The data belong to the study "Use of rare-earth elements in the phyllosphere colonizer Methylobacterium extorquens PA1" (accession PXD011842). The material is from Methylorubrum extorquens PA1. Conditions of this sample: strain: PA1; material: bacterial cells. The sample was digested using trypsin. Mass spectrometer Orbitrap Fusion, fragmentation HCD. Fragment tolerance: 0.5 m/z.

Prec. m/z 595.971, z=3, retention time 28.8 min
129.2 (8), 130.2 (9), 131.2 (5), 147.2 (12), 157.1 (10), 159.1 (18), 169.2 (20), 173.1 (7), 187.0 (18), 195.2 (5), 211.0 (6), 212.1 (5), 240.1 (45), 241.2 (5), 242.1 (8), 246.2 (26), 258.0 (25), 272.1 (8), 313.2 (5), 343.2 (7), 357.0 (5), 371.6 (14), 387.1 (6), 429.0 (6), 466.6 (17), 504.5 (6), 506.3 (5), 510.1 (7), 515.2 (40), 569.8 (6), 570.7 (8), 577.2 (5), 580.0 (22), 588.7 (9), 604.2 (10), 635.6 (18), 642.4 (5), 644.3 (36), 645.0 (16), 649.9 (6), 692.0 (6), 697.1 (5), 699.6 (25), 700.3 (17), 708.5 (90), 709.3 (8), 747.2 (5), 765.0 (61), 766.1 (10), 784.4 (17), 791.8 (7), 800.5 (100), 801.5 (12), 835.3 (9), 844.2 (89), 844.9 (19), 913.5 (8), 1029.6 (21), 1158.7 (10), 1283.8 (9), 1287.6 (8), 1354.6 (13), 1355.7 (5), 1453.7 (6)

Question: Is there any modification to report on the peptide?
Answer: Nope.

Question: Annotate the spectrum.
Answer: y1 (147.2), y2 (246.2), y6 (604.2), y10 (1029.6), y10 2+ (515.2), y11 (1158.7), y11 2+ (580.0), y11 3+ (387.1), y12 (1287.6), y12 2+ (644.3), y13 2+ (708.5), y14 2+ (765.0), y15 2+ (800.5), y16 2+ (844.2), b2 (187.0), b3 (258.0), y1-H2O (129.2), y10-H2O 2+ (506.3), y11-H2O 2+ (570.7), y12-H2O 2+ (635.6), y13-H2O 2+ (699.6), b2-H2O (169.2), b3-H2O (240.1), a2 (159.1), a4 (343.2), y9 2+ or y13-H2O 3+ (466.6)

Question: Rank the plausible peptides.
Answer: VSALQEEPGRDGTAEVK
Match confidence: high, 99%